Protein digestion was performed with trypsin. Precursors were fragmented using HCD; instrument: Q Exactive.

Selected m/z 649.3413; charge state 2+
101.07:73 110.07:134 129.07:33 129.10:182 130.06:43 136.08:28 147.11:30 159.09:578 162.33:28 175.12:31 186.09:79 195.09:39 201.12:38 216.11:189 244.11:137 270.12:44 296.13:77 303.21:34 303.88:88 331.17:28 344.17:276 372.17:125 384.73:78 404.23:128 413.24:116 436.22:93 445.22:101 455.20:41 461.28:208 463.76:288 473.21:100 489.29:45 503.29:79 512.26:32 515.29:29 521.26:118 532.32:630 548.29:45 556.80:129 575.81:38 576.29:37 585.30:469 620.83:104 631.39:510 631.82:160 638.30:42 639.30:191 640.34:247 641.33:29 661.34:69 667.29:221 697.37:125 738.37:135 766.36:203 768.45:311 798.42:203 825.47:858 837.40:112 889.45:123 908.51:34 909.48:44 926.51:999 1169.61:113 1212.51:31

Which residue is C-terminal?
Lysine, K.

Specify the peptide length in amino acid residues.
13 amino acid residues.

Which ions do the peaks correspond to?
a2 at 101.07, imm H at 110.07, b2 at 129.07, y1-H2O at 129.10, y1 at 147.11, imm W at 159.09, b3 at 186.09, int(GH) at 195.09, int(GW-CO) at 216.11, int(GW) at 244.11, int(TGH) at 296.13, y2 at 303.21, a4 at 344.17, b4 at 372.17, y7²⁺ at 384.73, y8²⁺ at 413.24, b5-H2O at 455.20, y4 at 461.28, y9²⁺ at 463.76, b5 at 473.21, y5-NH3 at 515.29, y5 at 532.32, y10-NH3²⁺ at 548.29, y10²⁺ at 556.80, b12²⁺ at 576.29, y12²⁺ at 620.83, y6 at 631.39, a7 at 639.30, precursor-H2O²⁺ at 640.34, b7 at 667.29, a8 at 738.37, b8 at 766.36, y7 at 768.45, y8 at 825.47, b9 at 837.40, y9-H2O at 908.51, y9-NH3 at 909.48, y9 at 926.51, y11 at 1169.61

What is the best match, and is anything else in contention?
GAGWTGHVAGTRK
Estimated probability: 99%

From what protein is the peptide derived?
Nicotinate-nucleotide pyrophosphorylase [carboxylating] (QPRT, Q15274), residues 127 to 139.

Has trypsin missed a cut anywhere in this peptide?
missed=1; after R12.

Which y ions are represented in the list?
y1, y2, y4, y5, y6, y7, y8, y9, y10, y11 and y12.

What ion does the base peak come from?
That peak, m/z 926.51, is y9: the last 9 residues (TGHVAGTRK), charge 1+.